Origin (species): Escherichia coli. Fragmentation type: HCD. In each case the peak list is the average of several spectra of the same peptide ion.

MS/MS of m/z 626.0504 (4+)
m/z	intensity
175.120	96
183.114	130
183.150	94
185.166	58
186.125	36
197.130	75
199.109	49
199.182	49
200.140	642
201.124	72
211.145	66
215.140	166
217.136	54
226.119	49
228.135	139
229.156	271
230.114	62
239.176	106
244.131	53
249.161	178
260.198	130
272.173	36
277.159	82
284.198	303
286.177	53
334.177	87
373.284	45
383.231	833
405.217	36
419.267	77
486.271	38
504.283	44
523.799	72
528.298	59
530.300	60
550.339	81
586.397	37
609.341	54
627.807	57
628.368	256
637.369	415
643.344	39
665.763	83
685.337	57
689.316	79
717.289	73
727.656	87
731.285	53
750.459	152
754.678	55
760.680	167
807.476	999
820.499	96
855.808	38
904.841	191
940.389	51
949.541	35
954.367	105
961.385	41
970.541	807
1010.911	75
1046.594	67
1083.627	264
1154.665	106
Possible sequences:
  NIVDGNHQM(+15.99)EPGM(+15.99)PESFNVLLK [85%]
PTMs: oxidation on M9 and oxidation on M13
Calculated mass: 2500.1726 Da
Share of listed intensity explained: 14%
Backbone bonds with an ion: 7 of 21
Source protein: DNA-directed RNA polymerase subunit beta (rpoB, P0A8V2)
Location: 1307-1328
Peak annotations:
a2: 200.140
b2: 228.135
y2: 260.198
y3: 373.284
y9++: 523.799
y5: 586.397
y7: 820.499
y8: 949.541
y9: 1046.594